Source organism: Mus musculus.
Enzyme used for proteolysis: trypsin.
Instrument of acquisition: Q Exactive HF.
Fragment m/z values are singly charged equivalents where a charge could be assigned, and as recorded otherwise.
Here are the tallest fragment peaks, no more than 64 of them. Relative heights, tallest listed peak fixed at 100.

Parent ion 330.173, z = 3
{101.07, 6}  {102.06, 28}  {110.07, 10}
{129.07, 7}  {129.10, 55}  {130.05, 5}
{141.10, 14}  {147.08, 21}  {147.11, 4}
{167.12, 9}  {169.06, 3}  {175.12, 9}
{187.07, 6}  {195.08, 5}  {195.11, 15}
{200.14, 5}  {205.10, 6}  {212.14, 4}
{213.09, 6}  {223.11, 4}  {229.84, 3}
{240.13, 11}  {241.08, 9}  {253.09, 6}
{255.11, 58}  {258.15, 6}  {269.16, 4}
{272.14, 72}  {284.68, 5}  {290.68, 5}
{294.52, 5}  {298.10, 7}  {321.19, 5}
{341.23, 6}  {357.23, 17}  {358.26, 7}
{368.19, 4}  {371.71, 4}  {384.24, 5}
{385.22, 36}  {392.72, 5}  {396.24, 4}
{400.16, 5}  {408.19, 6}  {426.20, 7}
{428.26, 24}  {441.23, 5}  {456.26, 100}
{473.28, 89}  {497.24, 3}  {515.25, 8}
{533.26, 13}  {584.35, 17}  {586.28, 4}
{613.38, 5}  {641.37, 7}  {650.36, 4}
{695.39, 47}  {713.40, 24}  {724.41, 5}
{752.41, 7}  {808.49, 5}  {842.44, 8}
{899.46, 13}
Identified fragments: Imm-E (102.06) | y2-H2O (129.07) | y2 (147.08) | internal EG-H2O (169.06) | internal EG (187.07) | internal AK (200.14) | internal KE-H2O (240.13) | b2-NH3 (255.11) | internal KE (258.15) | b2 (272.14) | internal RIA (341.23) | a3 (357.23) | b3-NH3 (368.19) | b3 (385.22) | a4 (428.26) | b8-H2O(2+) (441.23) | b4 (456.26) | y5-H2O (515.25) | y5 (533.26) | b5 (584.35) | y6-H2O (586.28) | b6-H2O (695.39) | b6 (713.40) | b7 (842.44) | b8 (899.46)
Peptide matches:
* DRIAKEEGA	0.99
Modifications: none
Theoretical neutral mass: 987.4985 Da
Share of listed intensity explained: 60%
Backbone bonds with an ion: 7 of 8
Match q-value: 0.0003
From protein: Large ribosomal subunit protein uL3 (Rpl3, P27659)
Location: 395-403
Species: Mus musculus
Neutral mass: 987.497 Da